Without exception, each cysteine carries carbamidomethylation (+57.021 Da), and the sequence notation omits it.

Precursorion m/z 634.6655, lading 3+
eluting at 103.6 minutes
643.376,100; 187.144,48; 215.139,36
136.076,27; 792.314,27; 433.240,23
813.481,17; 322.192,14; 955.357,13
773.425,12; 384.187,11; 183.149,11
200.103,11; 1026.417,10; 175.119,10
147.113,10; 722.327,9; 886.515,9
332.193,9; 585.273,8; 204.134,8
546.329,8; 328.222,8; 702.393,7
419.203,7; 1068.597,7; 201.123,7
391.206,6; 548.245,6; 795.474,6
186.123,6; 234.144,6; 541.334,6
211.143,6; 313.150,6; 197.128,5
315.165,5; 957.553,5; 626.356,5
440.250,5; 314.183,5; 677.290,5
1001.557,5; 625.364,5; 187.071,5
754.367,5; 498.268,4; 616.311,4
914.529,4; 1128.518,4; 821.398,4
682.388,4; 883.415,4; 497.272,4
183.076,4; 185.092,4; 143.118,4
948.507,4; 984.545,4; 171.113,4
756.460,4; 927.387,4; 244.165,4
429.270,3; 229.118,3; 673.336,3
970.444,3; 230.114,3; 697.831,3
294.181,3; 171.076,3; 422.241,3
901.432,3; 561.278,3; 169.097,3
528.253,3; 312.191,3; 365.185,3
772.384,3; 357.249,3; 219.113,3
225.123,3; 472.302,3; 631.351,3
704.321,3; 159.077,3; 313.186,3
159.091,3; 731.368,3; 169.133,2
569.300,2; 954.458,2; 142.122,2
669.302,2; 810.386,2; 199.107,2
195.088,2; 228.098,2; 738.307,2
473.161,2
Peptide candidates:
#1 TLLTGDGGGESTGLPLTQGK [99%]
Chemical formula: C80H136N22O31
Monoisotopic mass: 1900.9742 Da
Precursor error: +0.3 ppm
Cleavages seen: 14 of 19
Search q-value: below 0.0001
Source protein: Myosin phosphatase Rho-interacting protein (Mprip, P97434)
Position in protein: 877-896
Residues whose order the peaks leave open: T1-L2, G5-G9
Assignments: [(643.376, "y6"), (187.144, "a2"), (215.139, "b2"), (433.240, "y4"), (813.481, "y8"), (322.192, "y6^2+"), (183.149, "LP-CO internal"), (147.113, "y1"), (332.193, "y3"), (204.134, "y2"), (546.329, "y5"), (328.222, "b3"), (795.474, "y8-H2O"), (186.123, "y2-H2O"), (211.143, "LP internal"), (197.128, "b2-H2O"), (315.165, "y3-NH3"), (626.356, "y6-NH3"), (440.250, "PLTQ internal"), (314.183, "y3-H2O"), (1001.557, "y10"), (625.364, "y6-H2O"), (187.071, "GE internal"), (754.367, "b9-H2O"), (914.529, "y9"), (1128.518, "b13-H2O"), (883.415, "b10-H2O"), (497.272, "PLTQG internal"), (143.118, "GL-CO internal"), (984.545, "y10-NH3"), (171.113, "GL internal"), (756.460, "y7"), (429.270, "b4"), (970.444, "b11-H2O"), (230.114, "TQ internal"), (294.181, "PLT-H2O internal"), (901.432, "b10"), (312.191, "PLT internal"), (772.384, "b9"), (159.077, "TG internal"), (313.186, "y6-H2O^2+")]

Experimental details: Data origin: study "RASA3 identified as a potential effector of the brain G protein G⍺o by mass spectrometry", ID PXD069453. The sample originates from Mus musculus. Experimental condition: material: whole brain lysate immunoprecipitate; treatment: anti-Gαo IP, GDP; dose: 100 µM nucleotide; extract: gel plug in-gel tryptic digest. The proteins were cleaved with trypsin. Recorded on Q Exactive Plus.